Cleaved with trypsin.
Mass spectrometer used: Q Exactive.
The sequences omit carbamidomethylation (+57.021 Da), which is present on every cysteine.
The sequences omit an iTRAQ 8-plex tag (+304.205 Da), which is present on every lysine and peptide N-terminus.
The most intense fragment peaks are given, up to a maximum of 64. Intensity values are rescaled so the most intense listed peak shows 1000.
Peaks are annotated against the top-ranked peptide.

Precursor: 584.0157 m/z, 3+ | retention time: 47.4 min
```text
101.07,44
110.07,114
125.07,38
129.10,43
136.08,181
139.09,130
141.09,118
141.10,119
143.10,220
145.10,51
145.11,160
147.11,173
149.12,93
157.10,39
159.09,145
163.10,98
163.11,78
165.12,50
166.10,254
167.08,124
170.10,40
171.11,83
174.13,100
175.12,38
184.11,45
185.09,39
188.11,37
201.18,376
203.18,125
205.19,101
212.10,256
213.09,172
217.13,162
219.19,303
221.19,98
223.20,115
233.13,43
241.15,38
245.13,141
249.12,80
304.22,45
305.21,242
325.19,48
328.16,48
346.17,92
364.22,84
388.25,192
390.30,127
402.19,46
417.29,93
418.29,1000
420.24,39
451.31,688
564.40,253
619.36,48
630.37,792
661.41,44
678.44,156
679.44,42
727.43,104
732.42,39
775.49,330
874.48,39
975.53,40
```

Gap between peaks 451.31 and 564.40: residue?
The observed gap, 113.09, agrees with the residue mass of leucine or isoleucine (L/I), 113.08.

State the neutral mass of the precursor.
By the relation M = (m/z − 1.00728) × 3, M is 1749.025 Da.

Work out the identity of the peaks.
184.11	int PN-CO
185.09	int PD-CO
212.10	int PN
213.09	int PD
245.13	int PF
249.12	int FT
305.21	intact tag
325.19	int PNL
328.16	int PFT-H2O
346.17	int PFT
388.25	y4++
390.30	a1
418.29	b1
451.31	y1
564.40	y2
630.37	b3
661.41	y3-NH3
678.44	y3
727.43	b4
775.49	y4
874.48	b5
975.53	b6

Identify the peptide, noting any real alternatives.
* LPDPFTPNLK	confident

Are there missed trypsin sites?
Zero.

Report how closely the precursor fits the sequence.
By calculation the m/z is 584.0168, which means an error of -1.9 ppm.

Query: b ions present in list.
b1, b3, b4, b5 and b6.